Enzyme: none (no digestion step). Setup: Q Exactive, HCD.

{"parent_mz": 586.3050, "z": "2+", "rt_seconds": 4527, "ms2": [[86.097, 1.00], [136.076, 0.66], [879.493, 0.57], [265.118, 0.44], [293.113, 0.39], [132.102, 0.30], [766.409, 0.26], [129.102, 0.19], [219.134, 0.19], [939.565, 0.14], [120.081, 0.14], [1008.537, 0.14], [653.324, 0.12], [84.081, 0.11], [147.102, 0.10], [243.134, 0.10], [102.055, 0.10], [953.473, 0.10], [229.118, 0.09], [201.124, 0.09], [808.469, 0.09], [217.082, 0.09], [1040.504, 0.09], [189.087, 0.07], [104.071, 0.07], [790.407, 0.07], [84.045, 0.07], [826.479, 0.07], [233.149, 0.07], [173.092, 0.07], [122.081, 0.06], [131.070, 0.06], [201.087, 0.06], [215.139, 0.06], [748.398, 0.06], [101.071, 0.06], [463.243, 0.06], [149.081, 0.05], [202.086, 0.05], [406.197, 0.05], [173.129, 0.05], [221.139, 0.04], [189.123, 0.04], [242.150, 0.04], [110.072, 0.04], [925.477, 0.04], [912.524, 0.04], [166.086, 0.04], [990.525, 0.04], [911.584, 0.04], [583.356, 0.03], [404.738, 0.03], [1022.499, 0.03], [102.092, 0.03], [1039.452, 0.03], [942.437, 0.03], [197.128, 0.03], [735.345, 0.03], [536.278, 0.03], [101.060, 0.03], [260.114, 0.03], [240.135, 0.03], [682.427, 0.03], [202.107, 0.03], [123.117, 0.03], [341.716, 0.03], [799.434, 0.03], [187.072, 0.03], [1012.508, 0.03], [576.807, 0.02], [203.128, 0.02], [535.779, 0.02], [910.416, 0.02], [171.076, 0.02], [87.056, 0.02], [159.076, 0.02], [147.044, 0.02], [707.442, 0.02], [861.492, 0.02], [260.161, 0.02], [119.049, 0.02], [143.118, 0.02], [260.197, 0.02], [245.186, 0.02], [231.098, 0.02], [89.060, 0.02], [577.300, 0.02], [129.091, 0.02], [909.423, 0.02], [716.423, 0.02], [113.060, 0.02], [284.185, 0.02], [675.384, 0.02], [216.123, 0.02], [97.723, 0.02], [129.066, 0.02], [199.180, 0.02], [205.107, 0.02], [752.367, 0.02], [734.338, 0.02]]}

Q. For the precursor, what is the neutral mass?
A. 1170.595 Da, calculated as (m/z − 1.00728) × 2.

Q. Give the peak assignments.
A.
132.102: y1
219.134: y2
653.324: y5
766.409: y6
879.493: y7
1008.537: y8
293.113: b2
406.197: b3
675.384: b5
790.407: b6
953.473: b7
1040.504: b8
201.124: y2-H2O
748.398: y6-H2O
990.525: y8-H2O
1022.499: b8-H2O
265.118: a2
925.477: a7
1012.508: a8
577.300: precursor-H2O 2+
215.139: internal EI-CO
243.134: internal EI
84.045: imm(E-H2O)
86.097: imm(L/I)
102.055: imm(E)
136.076: imm(Y)

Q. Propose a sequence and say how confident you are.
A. YEIIRDYSL (confidence 99%)

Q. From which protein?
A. Nucleolar pre-ribosomal-associated protein 1 (URB1, O60287), residues 1846 to 1854.

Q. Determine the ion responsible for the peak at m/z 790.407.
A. m/z 790.407 represents b6, namely the first 6 residues (YEIIRD), charge 1+.